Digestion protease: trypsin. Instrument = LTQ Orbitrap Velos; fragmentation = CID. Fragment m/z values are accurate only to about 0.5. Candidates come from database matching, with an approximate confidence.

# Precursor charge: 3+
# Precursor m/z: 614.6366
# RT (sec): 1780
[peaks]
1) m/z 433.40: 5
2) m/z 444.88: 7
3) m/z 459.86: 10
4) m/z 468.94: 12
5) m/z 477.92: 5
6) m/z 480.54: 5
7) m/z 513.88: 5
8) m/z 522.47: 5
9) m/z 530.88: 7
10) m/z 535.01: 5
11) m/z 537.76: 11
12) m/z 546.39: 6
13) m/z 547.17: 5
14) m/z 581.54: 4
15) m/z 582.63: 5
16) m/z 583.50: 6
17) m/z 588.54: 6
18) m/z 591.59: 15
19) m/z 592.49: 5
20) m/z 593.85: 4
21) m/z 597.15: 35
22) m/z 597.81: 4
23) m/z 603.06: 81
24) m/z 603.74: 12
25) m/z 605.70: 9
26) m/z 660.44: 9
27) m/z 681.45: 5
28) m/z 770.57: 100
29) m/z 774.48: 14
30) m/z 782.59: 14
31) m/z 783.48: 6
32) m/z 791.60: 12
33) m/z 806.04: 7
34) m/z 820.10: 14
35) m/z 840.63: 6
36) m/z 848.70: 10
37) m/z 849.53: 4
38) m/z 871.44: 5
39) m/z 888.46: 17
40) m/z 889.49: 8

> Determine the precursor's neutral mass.
By the relation M = (m/z − 1.00728) × 3, M is 1840.888 Da.

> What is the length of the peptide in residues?
The peptide has 17 residues.

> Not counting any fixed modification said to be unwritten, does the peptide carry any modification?
Negative.

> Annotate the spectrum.
y8^2 444.88
b9-H2O^2 468.94
b9^2 477.92
y9^2 480.54
y10^2 530.88
b10^2 535.01
y5 546.39
y11^2 581.54
y6 660.44
b6 681.45
y7 774.48
b7 or b15-H2O^2 782.59
b15^2 791.60
b16^2 848.70
y8 888.46
y8 M+1 889.49

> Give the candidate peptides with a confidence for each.
* TIHTDITTANNNDGLNK, probability 99%

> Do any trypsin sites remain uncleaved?
Zero missed sites.

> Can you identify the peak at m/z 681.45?
m/z 681.45 is b6: the first 6 residues (TIHTDI), charge 1+.